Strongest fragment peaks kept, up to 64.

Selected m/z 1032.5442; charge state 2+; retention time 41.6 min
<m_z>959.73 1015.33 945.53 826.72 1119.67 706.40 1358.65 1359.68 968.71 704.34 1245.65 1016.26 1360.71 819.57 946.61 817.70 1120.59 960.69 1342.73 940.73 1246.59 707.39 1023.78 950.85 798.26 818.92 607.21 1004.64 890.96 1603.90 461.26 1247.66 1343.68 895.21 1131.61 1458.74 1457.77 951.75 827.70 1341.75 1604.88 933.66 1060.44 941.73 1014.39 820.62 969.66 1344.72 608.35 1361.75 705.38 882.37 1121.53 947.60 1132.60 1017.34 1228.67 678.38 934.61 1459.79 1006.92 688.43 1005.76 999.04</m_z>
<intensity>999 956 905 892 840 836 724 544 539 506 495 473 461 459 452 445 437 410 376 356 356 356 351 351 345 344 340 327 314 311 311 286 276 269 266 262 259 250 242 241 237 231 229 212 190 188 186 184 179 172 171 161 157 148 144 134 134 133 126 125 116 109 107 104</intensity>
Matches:
#1 LAVEGHVLNADKINEGQEK, 99%
Elemental formula: C88H146N26O31
Error: +4.4 ppm
Matched intensity: 70%
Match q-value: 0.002
Termini: one end was not made by the enzyme
Stretches of unproven order: L1-A2, K12-I13, N14-E15, G16-Q17
Labelled peaks: {"461.26": "y(4)", "704.34": "y(6)", "945.53": "y(8)", "1060.44": "y(9)", "1131.61": "y(10)", "1245.65": "y(11)", "1358.65": "y(12)", "1457.77": "y(13)", "798.26": "y(14)++", "826.72": "y(15)++", "890.96": "y(16)++", "940.73": "y(17)++", "607.21": "b(6)", "706.40": "b(7)", "819.57": "b(8)", "933.66": "b(9)", "1004.64": "b(10)", "1119.67": "b(11)", "1603.90": "b(15)", "895.21": "b(17)++", "959.73": "b(18)++", "1228.67": "y(11)-NH3", "1341.75": "y(12)-NH3", "688.43": "b(7)-H2O", "1342.73": "b(13)-H2O", "678.38": "a(7)", "1023.78": "precursor-H2O++", "608.35": "b(6) 13C", "705.38": "y(6) 13C", "707.39": "b(7) 13C", "820.62": "b(8) 13C", "934.61": "b(9) 13C", "946.61": "y(8) 13C", "1005.76": "b(10) 13C", "1120.59": "b(11) 13C", "1132.60": "y(10) 13C", "1246.59": "y(11) 13C", "1343.68": "b(13)-H2O 13C", "1359.68": "y(12) 13C", "1458.74": "y(13) 13C", "1604.88": "b(15) 13C"}

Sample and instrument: Species in the dataset: Streptococcus agalactiae FSL S3-026 and Streptococcus dysgalactiae subsp. equisimilis SK1249. The study examines how the multidomain architecture of the Streptococcus dysgalactiae phage endolysin PlySK1249 (amidase, LysM binding and CHAP endopeptidase domains) contributes to lysis and how host cell wall proteases cleave it. LC-MS/MS was used for three purposes: peptidoglycan digests from the full enzyme and truncated constructs, gel bands of proteolysed endolysin, and size-exclusion fractions of a cell wall protein extract, to identify the proteases. Cleaved with trypsin. Fragment tolerance: 0.5 m/z.